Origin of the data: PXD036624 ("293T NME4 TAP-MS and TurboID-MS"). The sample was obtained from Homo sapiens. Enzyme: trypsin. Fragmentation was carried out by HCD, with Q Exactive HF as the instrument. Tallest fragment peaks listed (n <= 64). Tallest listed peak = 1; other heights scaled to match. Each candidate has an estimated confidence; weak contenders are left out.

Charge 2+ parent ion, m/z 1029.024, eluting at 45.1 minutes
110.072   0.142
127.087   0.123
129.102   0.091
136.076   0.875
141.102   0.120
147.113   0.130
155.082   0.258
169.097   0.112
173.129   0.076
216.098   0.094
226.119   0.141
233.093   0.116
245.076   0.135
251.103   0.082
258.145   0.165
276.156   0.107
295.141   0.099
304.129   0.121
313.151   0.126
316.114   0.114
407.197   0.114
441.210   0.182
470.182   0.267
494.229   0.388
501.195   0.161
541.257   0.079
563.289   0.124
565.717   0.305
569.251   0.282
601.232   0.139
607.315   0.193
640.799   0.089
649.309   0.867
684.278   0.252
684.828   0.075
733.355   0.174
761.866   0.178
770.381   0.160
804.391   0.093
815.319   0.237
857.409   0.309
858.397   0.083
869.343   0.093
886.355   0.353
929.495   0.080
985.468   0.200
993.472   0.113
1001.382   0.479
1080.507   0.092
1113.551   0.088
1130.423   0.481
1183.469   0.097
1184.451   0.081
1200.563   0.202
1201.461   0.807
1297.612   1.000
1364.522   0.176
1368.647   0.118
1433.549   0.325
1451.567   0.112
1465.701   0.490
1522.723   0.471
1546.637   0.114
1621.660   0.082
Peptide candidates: none found